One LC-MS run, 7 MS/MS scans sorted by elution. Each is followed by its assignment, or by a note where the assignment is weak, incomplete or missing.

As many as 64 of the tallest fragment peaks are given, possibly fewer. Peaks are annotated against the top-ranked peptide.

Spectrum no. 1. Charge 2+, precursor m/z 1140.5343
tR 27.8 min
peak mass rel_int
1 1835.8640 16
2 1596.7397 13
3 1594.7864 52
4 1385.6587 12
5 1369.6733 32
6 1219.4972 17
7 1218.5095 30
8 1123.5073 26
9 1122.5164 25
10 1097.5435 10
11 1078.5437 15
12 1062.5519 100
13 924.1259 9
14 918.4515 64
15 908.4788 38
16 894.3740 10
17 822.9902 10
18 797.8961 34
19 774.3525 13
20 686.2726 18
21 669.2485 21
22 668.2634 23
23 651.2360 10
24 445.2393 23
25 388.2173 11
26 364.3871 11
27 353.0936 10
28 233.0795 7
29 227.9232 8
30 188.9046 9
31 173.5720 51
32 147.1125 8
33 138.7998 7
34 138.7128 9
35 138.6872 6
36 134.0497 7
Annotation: 147.1125 -> y1; 388.2173 -> y4; 445.2393 -> y5; 908.4788 -> y10; 1062.5519 -> y12; 1369.6733 -> y15; 1594.7864 -> y18; 797.8961 -> y18^2; 918.4515 -> y21^2; 686.2726 -> b8; 1218.5095 -> b14; 668.2634 -> b8-H2O; 669.2485 -> b8-NH3
Candidates:
  GENGSP[+15.9949]GAPGAP[+15.9949]GHPGPP[+15.9949]GPVGPSGK | 35%

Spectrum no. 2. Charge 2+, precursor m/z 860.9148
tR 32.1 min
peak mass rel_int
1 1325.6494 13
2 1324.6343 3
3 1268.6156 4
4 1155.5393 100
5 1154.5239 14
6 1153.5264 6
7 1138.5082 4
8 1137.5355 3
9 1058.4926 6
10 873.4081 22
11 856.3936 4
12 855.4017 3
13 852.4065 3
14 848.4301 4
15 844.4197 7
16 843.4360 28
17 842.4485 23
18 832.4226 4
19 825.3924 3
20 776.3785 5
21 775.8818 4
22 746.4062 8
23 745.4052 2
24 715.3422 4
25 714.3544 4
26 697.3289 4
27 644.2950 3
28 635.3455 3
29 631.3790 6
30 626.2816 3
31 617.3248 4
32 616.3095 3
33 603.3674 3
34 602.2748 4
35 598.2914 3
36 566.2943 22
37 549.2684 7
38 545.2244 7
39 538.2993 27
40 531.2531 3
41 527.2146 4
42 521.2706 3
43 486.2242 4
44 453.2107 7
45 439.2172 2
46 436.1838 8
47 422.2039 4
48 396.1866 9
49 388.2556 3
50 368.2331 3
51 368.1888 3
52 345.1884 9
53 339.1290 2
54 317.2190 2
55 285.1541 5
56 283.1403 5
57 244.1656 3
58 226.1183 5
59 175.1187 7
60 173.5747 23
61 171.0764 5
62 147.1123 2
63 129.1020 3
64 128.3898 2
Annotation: none made
Candidates: no reliable match

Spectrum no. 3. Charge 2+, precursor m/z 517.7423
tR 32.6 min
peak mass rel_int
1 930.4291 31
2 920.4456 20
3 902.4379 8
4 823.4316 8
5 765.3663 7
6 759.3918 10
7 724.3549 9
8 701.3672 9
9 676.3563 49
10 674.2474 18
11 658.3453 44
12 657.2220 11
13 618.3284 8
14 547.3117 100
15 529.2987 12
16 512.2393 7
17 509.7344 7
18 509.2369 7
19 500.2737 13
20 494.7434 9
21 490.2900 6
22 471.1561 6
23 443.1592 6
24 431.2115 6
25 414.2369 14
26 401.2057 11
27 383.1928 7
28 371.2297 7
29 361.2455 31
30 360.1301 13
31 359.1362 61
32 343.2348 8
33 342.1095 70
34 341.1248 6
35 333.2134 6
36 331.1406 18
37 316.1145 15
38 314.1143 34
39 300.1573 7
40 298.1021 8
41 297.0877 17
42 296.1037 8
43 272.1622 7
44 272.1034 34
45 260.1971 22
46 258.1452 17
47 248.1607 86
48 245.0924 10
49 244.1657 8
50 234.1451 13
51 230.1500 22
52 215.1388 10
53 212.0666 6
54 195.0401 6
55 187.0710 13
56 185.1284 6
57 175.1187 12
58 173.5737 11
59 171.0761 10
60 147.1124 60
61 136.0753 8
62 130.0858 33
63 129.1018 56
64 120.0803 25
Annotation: 147.1124 -> y1; 248.1607 -> y2; 361.2455 -> y3; 490.2900 -> y4; 547.3117 -> y5; 676.3563 -> y6; 823.4316 -> y7; 920.4456 -> y8; 212.0666 -> b2; 359.1362 -> b3; 674.2474 -> b6; 129.1018 -> y1-H2O; 130.0858 -> y1-NH3; 230.1500 -> y2-H2O; 343.2348 -> y3-H2O; 529.2987 -> y5-H2O; 658.3453 -> y6-H2O; 902.4379 -> y8-H2O; 195.0401 -> b2-NH3; 341.1248 -> b3-H2O; 342.1095 -> b3-NH3; 471.1561 -> b4-NH3; 657.2220 -> b6-NH3; 331.1406 -> a3; 509.2369 -> parent-NH3^2; 187.0710 -> internal-EG; 215.1388 -> internal-IT; 245.0924 -> internal-N[-17.0265]F; 300.1573 -> internal-GEI; 316.1145 -> internal-EGE; 401.2057 -> internal-GEIT; 120.0803 -> F immonium; 509.7344 -> parent-NH3^2 M+1
Candidates:
  NN[-17.0265]FEGEITK | 40%
  N[-17.0265]NFEGEITK | 35%
The fragments leave the site open.

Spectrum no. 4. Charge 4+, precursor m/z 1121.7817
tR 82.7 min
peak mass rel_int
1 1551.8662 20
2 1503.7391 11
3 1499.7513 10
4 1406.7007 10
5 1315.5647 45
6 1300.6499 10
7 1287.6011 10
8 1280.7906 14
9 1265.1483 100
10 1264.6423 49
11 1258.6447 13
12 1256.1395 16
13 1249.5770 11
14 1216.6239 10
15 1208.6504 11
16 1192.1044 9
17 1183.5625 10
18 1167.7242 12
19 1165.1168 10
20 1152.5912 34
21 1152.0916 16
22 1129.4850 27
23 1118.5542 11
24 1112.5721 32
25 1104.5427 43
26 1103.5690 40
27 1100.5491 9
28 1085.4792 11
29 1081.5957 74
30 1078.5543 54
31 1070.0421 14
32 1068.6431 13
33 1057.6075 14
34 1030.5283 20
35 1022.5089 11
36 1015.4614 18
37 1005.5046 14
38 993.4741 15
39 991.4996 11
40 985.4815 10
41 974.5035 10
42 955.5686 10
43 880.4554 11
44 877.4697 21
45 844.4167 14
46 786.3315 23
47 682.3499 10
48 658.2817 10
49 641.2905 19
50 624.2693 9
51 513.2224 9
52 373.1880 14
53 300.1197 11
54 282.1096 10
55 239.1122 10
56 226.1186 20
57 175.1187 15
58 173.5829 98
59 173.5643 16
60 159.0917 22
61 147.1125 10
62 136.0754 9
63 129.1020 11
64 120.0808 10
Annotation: 147.1125 -> y1; 682.3499 -> y5; 1078.5543 -> y18^2; 1152.0916 -> y19^2; 1264.6423 -> y21^2; 786.3315 -> b7; 1129.4850 -> b10; 1315.5647 -> b11; 658.2817 -> b11^2; 129.1020 -> y1-H2O; 1070.0421 -> y18-NH3^2; 1256.1395 -> y21-NH3^2; 282.1096 -> internal-PDS-H2O; 300.1197 -> internal-PDS; 373.1880 -> internal-PQF; 641.2905 -> internal-PDSVNQ; 120.0808 -> F immonium; 136.0754 -> Y immonium; 159.0917 -> W immonium; 1152.5912 -> y19^2 M+1; 1265.1483 -> y21^2 M+1
Candidates:
  HSGLC[+45.9877]LETQNWPDSVNQPQFPPALLRPGEEYNHTTWFK isolated at M+1 | 60%

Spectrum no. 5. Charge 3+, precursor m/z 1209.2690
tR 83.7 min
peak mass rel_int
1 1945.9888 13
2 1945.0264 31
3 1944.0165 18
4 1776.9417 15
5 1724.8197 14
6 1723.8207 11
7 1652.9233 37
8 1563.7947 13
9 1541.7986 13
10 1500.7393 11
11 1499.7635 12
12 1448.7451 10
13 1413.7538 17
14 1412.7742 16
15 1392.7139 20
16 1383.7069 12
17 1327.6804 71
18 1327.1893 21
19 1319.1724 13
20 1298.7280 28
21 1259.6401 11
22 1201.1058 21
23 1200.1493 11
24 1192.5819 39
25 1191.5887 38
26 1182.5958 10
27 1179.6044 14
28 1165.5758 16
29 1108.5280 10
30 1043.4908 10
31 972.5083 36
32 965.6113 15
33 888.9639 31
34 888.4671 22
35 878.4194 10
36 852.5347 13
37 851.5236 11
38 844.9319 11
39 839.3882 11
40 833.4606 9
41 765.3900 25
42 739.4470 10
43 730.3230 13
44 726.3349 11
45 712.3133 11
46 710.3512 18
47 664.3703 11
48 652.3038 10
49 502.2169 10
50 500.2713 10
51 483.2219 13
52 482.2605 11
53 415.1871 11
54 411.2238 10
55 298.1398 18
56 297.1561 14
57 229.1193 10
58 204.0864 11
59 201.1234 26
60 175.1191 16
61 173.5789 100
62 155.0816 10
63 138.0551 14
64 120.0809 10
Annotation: none made
Candidates: no reliable match

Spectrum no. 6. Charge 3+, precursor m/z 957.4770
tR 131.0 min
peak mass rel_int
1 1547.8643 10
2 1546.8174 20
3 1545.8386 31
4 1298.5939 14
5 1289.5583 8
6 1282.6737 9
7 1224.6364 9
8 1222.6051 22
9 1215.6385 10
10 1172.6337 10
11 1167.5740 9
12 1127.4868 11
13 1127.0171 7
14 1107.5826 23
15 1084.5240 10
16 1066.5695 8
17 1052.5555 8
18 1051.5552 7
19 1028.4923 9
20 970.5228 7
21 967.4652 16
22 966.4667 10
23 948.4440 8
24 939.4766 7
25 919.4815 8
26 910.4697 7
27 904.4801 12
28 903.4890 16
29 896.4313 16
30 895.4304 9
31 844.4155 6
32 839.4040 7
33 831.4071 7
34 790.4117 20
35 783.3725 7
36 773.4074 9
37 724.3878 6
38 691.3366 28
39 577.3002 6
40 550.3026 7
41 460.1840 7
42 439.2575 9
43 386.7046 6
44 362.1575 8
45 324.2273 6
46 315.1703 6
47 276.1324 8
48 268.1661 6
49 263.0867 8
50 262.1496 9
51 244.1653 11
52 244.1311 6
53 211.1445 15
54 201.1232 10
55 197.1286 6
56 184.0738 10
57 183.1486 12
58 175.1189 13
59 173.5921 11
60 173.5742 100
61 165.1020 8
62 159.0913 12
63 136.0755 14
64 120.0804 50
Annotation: 175.1189 -> y1; 262.1496 -> y2; 577.3002 -> y5; 691.3366 -> y6; 790.4117 -> y7; 903.4890 -> y8; 1107.5826 -> y10; 1222.6051 -> y11; 1545.8386 -> y14; 773.4074 -> y14^2; 263.0867 -> b2; 362.1575 -> b3; 386.7046 -> y7-H2O^2; 324.2273 -> internal-PLL; 439.2575 -> internal-PLLD; 120.0804 -> F immonium
Candidates:
  MMVVSDVADMFVPLLDGFLVNVSESR | 90%

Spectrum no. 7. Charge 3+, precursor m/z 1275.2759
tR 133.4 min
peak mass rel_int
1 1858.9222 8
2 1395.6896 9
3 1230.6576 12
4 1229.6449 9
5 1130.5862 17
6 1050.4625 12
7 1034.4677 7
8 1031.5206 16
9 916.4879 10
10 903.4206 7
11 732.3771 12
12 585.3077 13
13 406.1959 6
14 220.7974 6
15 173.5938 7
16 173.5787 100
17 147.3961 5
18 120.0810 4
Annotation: 585.3077 -> y5; 732.3771 -> y6; 916.4879 -> y8; 1031.5206 -> y9; 1130.5862 -> y10; 1229.6449 -> y11; 903.4206 -> b8; 1034.4677 -> b9; 406.1959 -> internal-ELY; 120.0810 -> F immonium; 1230.6576 -> y11 M+1
Candidates:
  MDIPFLGEMPPEPM[+15.9949]MVDELYELVVDAIFGFSFK isolated at M+1 | 20%
  MDIPFLGEMPPEPMM[+15.9949]VDELYELVVDAIFGFSFK isolated at M+1 | 20%
  MDIPFLGEM[+15.9949]PPEPMMVDELYELVVDAIFGFSFK isolated at M+1 | 15%
  MDIPFLGEMP[+15.9949]PEPMMVDELYELVVDAIFGFSFK isolated at M+1 | 10%
The fragments leave the site open.

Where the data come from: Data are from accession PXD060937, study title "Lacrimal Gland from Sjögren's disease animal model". The sample material stems from Mus musculus. Lacrimal glands lysed in 8 M urea buffer, sonicated; 200 µg protein digested with trypsin/Lys-C on S-Trap; nanoLC (C18, 120 min gradient) on Orbitrap Fusion, DDA top-20 HCD, label-free quantitation. Sample conditions: material: lacrimal gland; strain: NOR/LtJ (NOD-derived); health: Sjögren's disease model (dry eye); time: 38 weeks of age; extract: urea lysate, S-Trap tryptic digest. The proteins underwent trypsin digestion. Data were collected with HCD fragmentation on Orbitrap Fusion ETD.